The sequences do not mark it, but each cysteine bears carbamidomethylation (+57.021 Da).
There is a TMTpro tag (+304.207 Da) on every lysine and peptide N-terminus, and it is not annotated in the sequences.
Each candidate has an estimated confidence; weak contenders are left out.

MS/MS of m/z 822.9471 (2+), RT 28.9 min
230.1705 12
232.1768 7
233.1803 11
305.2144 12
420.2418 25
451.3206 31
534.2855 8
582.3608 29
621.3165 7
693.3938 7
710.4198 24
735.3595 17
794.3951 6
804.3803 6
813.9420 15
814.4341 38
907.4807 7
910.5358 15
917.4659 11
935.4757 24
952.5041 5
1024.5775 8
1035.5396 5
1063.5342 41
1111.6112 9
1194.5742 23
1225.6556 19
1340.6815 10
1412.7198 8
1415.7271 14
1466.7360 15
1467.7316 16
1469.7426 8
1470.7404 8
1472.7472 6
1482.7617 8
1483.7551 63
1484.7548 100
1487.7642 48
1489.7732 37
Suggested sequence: DNSNSLQMK - high, 99%
Mods: only the fixed ones; Elemental formula: C56[13C]14H119N15[15N]4O23S; Error: -0.1 ppm; Explained intensity: 50%; From protein: RAS guanyl-releasing protein 2 (Rasgrp2, Q9QUG9); Neutral mass: 1643.880 Da
Explained peaks: 451.3206 y1 | 582.3608 y2 | 710.4198 y3 | 910.5358 y5 | 1024.5775 y6 | 1111.6112 y7 | 1225.6556 y8 | 420.2418 b1 | 534.2855 b2 | 621.3165 b3 | 735.3595 b4 | 935.4757 b6 | 1063.5342 b7 | 1194.5742 b8 | 693.3938 y3-NH3 | 804.3803 b5-H2O | 917.4659 b6-H2O | 907.4807 a6 | 1035.5396 a7 | 813.9420 prec-H2O^2 | 814.4341 prec-NH3^2 | 305.2144 whole tag

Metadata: Sample species: Mus musculus. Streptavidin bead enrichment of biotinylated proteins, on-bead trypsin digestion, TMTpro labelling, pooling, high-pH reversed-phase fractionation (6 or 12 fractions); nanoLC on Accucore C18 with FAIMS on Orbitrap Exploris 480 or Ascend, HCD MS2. Sample details: extract: streptavidin-enriched biotinylated proteins; fraction: fraction 6. The sample was digested using trypsin. The method of fragmentation was HCD.